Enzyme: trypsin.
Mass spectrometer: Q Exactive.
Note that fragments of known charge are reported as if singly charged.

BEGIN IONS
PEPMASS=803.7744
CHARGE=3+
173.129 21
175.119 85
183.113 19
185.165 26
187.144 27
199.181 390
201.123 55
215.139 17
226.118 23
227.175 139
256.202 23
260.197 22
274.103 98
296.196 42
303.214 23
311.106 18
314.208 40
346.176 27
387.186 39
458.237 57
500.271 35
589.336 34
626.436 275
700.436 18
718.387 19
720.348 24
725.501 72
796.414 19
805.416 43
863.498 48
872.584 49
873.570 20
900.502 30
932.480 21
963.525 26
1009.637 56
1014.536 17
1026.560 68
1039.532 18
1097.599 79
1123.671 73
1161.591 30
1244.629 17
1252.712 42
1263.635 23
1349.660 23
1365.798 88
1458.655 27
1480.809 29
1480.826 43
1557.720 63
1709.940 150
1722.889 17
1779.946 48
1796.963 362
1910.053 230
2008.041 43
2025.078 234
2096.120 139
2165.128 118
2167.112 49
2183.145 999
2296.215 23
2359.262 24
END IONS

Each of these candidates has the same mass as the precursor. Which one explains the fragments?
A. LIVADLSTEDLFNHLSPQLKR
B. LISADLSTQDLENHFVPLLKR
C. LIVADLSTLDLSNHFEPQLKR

It is B, LISADLSTQDLENHFVPLLKR. Count of matched b and y ions: 5 for A, 19 for B and 5 for C.

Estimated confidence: 0.99
Matched peaks:
175.119: y(1)
303.214: y(2)
626.436: y(5)
725.501: y(6)
1009.637: y(8)
1123.671: y(9)
1252.712: y(10)
1365.798: y(11)
1480.826: y(12)
1709.940: y(14)
1796.963: y(15)
1910.053: y(16)
2025.078: y(17)
2096.120: y(18)
2183.145: y(19)
2296.215: y(20)
227.175: b(2)
314.208: b(3)
500.271: b(5)
1779.946: y(15)-NH3
2008.041: y(17)-NH3
2165.128: y(19)-H2O
296.196: b(3)-H2O
199.181: a(2)
173.129: IS-CO internal
183.113: IS-H2O internal
201.123: IS internal
274.103: SAD internal
387.186: ISAD internal